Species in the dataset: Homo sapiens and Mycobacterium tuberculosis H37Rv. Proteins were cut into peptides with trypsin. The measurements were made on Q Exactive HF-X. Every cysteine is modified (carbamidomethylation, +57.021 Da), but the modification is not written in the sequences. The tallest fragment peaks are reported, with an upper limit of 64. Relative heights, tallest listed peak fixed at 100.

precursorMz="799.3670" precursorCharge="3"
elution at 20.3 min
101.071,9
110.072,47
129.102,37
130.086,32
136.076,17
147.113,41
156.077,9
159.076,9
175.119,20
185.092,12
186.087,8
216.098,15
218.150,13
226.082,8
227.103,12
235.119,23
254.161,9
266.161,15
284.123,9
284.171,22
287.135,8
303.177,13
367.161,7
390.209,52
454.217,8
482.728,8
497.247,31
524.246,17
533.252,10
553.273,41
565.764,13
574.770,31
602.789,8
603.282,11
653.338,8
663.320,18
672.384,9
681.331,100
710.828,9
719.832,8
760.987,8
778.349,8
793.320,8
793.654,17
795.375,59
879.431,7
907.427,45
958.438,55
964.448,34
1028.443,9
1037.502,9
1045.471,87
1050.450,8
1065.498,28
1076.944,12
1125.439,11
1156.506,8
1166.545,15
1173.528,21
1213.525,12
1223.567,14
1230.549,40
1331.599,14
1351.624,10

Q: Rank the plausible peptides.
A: RPGGEPSPEGTTGQSYNQYSQR
Estimated confidence: 99%

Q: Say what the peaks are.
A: 101.071 imm(Q), 136.076 imm(Y), 159.076 int GT, 175.119 y(1)+, 185.092 int PS, 186.087 int GQ, 216.098 int QS, 227.103 int EP, 254.161 b(2)+, 284.123 int GEP, 287.135 int TGQ, 303.177 y(2)+, 390.209 y(3)+, 454.217 b(9)++, 482.728 b(10)++, 497.247 b(5)+, 524.246 b(11)-H2O++, 533.252 b(11)++, 553.273 y(4)+, 574.770 b(12)-H2O++, 603.282 b(13)-H2O++, 653.338 a(7)+, 663.320 b(7)-H2O+, 681.331 b(7)+, 710.828 b(15)-H2O++, 719.832 b(15)++, 778.349 y(6)-NH3+, 795.375 y(6)+, 879.431 a(9)+, 907.427 b(9)+, 958.438 y(7)+, 964.448 b(10)+, 1028.443 y(8)-NH3+, 1037.502 a(11)+, 1045.471 y(8)+, 1065.498 b(11)+, 1156.506 y(9)-NH3+, 1166.545 b(12)+, 1173.528 y(9)+, 1213.525 y(10)-NH3+, 1223.567 b(13)+, 1230.549 y(10)+, 1331.599 y(11)+, 1351.624 b(14)+